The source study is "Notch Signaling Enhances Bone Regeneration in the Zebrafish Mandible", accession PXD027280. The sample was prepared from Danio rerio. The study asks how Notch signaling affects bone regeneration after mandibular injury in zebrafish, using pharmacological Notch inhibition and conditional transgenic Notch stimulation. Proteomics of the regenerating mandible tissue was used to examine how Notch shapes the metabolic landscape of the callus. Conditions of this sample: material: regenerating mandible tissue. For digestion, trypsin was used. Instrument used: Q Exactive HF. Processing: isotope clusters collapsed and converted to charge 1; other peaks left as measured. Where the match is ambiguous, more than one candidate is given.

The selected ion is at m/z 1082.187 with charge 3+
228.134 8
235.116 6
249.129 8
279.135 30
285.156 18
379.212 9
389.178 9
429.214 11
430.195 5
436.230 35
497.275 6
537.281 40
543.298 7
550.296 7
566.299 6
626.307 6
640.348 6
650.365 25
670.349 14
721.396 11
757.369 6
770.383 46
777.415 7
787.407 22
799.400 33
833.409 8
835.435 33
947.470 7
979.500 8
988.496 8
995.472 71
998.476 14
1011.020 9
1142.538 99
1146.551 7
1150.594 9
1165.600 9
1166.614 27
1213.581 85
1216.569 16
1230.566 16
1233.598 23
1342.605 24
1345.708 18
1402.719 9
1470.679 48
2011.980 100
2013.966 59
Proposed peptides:
- AVNLGQGFPDFSPPSFIQEAFC(+57.02)NALTGGFR: secure
Monoisotopic mass: 3243.5448 Da
Bond coverage: 16 of 29
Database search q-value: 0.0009
Protein: Kynurenine aminotransferase 1 (kyat1, F1QAI8)
Residues: 56-85
Organism: Danio rerio
Precursor neutral mass: 3243.539 Da
Peak labels: 2011.98 y(18), 1142.54 y(10), 1213.58 y(11), 995.47 y(9), 2013.97 b(19)-H2O, 1470.68 y(13), 770.38 b(8)-NH3, 537.28 y(5), 436.23 y(4), 835.44 y(8), 650.37 y(6), 1342.61 y(12), 1233.60 b(12), 787.41 b(8), 285.16 b(3), 1216.57 b(12)-NH3, 721.40 y(7), 429.21 int FSPP, 379.21 y(3), 228.13 int NL, 1146.55 b(11), 640.35 b(7), 566.30 b(6)-NH3